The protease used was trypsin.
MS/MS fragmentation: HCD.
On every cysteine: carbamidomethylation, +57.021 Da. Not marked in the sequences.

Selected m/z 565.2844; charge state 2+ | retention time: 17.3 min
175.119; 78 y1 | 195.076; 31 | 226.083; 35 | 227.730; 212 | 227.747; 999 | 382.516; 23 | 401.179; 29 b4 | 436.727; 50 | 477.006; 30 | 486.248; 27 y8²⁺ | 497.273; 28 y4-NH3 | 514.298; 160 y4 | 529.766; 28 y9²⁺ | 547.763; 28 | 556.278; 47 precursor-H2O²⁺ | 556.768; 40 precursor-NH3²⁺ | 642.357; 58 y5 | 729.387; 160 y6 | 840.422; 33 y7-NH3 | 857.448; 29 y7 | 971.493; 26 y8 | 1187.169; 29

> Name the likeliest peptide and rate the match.
ASNQSQPLER (confident, 99%)

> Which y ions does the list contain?
y1, y4, y5, y6, y7, y8 and y9.

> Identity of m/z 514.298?
m/z 514.298, ion y4, the last 4 residues (PLER), charge 1+.